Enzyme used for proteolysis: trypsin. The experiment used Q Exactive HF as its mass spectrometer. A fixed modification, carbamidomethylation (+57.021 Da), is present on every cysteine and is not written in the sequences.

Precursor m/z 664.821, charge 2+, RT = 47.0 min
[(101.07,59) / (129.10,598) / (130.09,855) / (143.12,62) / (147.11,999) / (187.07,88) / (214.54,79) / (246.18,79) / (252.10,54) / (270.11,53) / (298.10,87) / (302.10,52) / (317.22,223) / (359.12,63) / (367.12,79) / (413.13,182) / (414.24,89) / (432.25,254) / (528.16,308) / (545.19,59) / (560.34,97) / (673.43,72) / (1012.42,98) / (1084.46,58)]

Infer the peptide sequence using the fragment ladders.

Precursor at m/z 664.821 and 2+, hence neutral mass 1327.627 Da.

y series, C-terminal residue first, counted from water plus a proton (19.018):
y1 147.11: +128.09 = K
y2 246.18: +99.07 = V
y3 317.22: +71.04 = A
y4 432.25: +115.03 = D
y5 560.34: +128.09 = K
y6 673.43: +113.09 = L/I
Last y -> MH+ (whole peptide): 655.20 = a stretch that the mass alone does not identify

Start at 1.007 (a proton) and follow the b series from the N-terminus:
b ion 298.10: +297.09 = a gap (could be C(+57.02) + H, in either order)
b ion 413.13: +115.03 = D
b ion 528.16: +115.03 = D
b ion 1012.42: +484.26 = a stretch that the mass alone does not identify
Step from the final b ion to the whole peptide (MH+ - H2O): 298.20 = a stretch that the mass alone does not identify

Given the precursor mass, the b ion at 528.16 and the y ion at 673.43 break bonds that are 128.05 apart: Q

Sequence with mass gaps: {297.09}DDQLKDAVK. L = Leu or Ile.

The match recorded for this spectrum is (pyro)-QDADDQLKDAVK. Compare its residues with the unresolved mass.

297.09 Da is (pyro)-QDA, whose residues add up to 297.096.
Peptide mass: 1327.626 Da (calculated).

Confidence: near certain
Identified fragments: y1 = 147.11, y2 = 246.18, y3 = 317.22, y4 = 432.25, y5 = 560.34, y6 = 673.43, b3 = 298.10, b4 = 413.13, b5 = 528.16, b9 = 1012.42, y1-H2O = 129.10, y1-NH3 = 130.09, y4-H2O = 414.24, a3 = 270.11, internal DA = 187.07, Imm-Q = 101.07